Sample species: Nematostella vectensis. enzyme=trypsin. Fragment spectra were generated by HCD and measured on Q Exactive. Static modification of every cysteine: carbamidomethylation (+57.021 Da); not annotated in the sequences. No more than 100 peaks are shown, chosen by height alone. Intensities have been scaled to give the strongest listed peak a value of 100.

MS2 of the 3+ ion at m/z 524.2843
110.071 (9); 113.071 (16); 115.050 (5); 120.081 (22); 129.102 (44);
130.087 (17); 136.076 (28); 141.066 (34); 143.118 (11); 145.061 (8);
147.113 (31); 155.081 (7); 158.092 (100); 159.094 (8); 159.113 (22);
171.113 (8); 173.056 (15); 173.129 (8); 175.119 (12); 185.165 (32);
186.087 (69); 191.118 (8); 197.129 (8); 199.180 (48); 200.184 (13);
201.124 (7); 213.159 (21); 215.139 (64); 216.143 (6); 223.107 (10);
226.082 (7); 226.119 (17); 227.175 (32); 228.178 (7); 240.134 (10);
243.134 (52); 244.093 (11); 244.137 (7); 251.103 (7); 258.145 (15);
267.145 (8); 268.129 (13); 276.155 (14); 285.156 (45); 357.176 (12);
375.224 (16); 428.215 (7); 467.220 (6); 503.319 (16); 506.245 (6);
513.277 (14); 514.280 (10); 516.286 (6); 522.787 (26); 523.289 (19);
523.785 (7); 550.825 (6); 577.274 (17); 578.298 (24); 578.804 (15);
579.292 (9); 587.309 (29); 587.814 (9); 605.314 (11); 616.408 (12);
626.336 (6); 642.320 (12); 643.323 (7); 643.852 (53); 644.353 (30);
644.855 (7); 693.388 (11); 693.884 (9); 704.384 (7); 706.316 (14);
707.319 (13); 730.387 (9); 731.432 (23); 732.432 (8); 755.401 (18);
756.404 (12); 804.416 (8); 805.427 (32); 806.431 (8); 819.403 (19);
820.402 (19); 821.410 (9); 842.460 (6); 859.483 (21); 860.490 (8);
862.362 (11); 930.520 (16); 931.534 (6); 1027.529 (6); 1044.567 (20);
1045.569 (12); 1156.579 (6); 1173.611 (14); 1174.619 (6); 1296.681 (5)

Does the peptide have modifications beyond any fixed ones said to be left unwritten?
The answer is no.

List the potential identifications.
NAVLENAQDIKVEK - 0.99

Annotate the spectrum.
  147.113 y1
  276.155 y2
  375.224 y3
  503.319 y4
  616.408 y5
  731.432 y6
  859.483 y7
  930.520 y8
  1044.567 y9
  1173.611 y10
  587.309 y10 2+
  643.852 y11 2+
  693.388 y12 2+
  186.087 b2
  285.156 b3
  129.102 y1-H2O
  130.087 y1-NH3
  258.145 y2-H2O
  842.460 y7-NH3
  1156.579 y10-NH3
  578.298 y10-H2O 2+
  267.145 b3-H2O
  268.129 b3-NH3
  158.092 a2
  143.118 internal AV-CO
  171.113 internal AV
  185.165 internal VL-CO
  213.159 internal VL
  215.139 internal LE-CO
  226.082 internal EN-H2O
  243.134 internal LE
  244.093 internal EN
  357.176 internal LEN
  428.215 internal LENA
  159.094 a2 M+1
  216.143 internal LE-CO M+1
  244.137 internal LE M+1
  578.804 y10-H2O 2+ M+1
  587.814 y10 2+ M+1
  644.353 y11 2+ M+1
  644.855 y11 2+ M+2
  693.884 y12 2+ M+1
  732.432 y6 M+1
  860.490 y7 M+1
  1045.569 y9 M+1
  1174.619 y10 M+1

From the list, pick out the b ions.
b2 and b3.

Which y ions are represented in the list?
y1, y2, y3, y4, y5, y6, y7, y8, y9, y10, y11 and y12.